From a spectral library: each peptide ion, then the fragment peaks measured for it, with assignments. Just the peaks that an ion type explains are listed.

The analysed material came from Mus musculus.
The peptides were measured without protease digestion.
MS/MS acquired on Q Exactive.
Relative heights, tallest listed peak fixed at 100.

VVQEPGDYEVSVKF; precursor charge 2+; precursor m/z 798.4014
101.071 22 imm. Q
120.081 8 imm. F
136.075 8 imm. Y
171.149 32 a(2)
199.144 23 b(2)
270.107 10 PGD internal
294.180 16 y(2)
327.202 29 b(3)
357.176 8 VQE internal
456.243 9 b(4)
462.266 4 y(4)-H2O
480.281 11 y(4)
562.212 15 PGDYE internal
579.349 5 y(5)
661.278 13 PGDYEV internal
871.455 6 y(7)
1043.504 4 y(9)
1140.557 100 y(10)
1251.588 6 y(11)-H2O
1269.595 10 y(11)
1379.644 16 y(12)-H2O
Match probability: 0.99

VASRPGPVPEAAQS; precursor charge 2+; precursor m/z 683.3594
101.070 25 imm. Q
102.055 16 imm. E
143.118 16 a(2)
171.113 14 b(2)
216.098 32 y(2)-H2O
217.082 22 y(2)-NH3
234.108 16 y(2)
298.140 29 PEA internal
369.179 13 PEAA internal
414.246 15 b(4)
495.771 10 b(10)++
497.234 14 PEAAQ internal
585.257 18 y(6)-NH3
602.277 28 y(6)
665.377 19 b(7)
736.441 35 a(8)
764.438 100 b(8)
990.536 22 b(10)
1061.563 63 b(11)
1104.619 16 a(12)
1132.618 29 b(12)
Match probability: 0.99